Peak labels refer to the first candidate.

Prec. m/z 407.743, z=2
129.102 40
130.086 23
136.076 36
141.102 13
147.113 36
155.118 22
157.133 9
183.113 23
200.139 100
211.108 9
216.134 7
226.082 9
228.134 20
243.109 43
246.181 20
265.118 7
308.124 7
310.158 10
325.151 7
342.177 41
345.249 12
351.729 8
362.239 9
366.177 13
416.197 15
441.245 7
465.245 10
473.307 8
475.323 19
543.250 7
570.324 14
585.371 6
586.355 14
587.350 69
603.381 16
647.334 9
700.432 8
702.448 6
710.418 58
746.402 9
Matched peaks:
200.139 → a2+
587.350 → y5+
243.109 → int(NQ)
342.177 → b3+
129.102 → y1-H2O+
147.113 → y1+
130.086 → y1-NH3+
246.181 → y2+
228.134 → b2+
570.324 → y5-NH3+
345.249 → y3+
211.108 → b2-NH3+
473.307 → y4+
700.432 → y6+
325.151 → b3-NH3+
441.245 → int(NQVV)
Leading candidate: NINQVVK [near certain, 99%]
PTMs: none; Elemental formula: C35H63N11O11; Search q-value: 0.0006; Protein match: Trafficking kinesin-binding protein 1 (TRAK1, Q9UPV9); Residues: 408-414; Species: Homo sapiens; Measured neutral mass: 813.471 Da

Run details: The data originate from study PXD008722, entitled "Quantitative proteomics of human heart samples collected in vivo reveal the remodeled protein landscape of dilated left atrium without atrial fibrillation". Source species: Homo sapiens. Recorded for this sample: material: right atrium biopsy; clinical group: mitral valve regurgitation; fraction: 11. Proteolysis was carried out with trypsin. The fragmentation method was HCD, and the measurements were made on Q Exactive.